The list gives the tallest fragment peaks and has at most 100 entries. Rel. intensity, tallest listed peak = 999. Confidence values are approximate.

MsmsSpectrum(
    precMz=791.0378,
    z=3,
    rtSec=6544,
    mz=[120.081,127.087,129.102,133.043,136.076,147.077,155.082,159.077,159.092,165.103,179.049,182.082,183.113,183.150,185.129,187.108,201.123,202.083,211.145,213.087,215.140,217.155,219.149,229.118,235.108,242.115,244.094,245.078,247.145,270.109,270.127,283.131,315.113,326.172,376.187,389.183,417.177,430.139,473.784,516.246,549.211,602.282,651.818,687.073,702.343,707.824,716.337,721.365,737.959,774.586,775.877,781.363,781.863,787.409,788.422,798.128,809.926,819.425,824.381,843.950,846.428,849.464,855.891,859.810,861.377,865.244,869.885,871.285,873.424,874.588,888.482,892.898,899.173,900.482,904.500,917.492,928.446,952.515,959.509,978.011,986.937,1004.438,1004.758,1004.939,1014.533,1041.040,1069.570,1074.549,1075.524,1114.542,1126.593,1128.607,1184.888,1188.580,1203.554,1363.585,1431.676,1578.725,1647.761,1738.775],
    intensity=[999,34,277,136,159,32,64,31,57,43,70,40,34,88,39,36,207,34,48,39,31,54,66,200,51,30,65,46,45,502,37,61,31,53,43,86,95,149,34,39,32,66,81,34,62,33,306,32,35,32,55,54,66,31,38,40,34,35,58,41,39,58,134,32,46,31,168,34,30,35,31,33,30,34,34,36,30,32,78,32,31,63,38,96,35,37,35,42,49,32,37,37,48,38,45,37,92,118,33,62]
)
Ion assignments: 217.16 y2, 229.12 b2, 376.19 b3, 846.43 b7, 959.51 b8, 1074.55 b9, 1188.58 b10, 651.82 b11++, 1431.68 b12, 716.34 b12++, 1578.73 b13, 1738.78 b14, 869.89 b14++, 1004.44 b17++, 707.82 b12-NH3++, 781.36 b13-NH3++, 861.38 b14-NH3++, 201.12 a2, 270.11 internal PGD, 315.11 internal C[Carbamidomethyl]PG, 417.18 internal PGDF, 430.14 internal C[Carbamidomethyl]PGD, 516.25 internal PGDFV, 120.08 F immonium, 133.04 C(cam) immonium, 781.86 b13-NH3++ isotope, 1004.94 b17++ isotope
Assignment: DLFPVHHLDNNEFC[Carbamidomethyl]PGDFVV
Reliability: good
Also possible: none
Precursor error: +7.4 ppm | Cleavages seen: 12 of 19 | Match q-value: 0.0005 | Precursor neutral mass: 2370.092 Da

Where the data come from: Cleaved with Asp-N. Acquisition details: instrument Orbitrap Exploris 480, fragmentation HCD.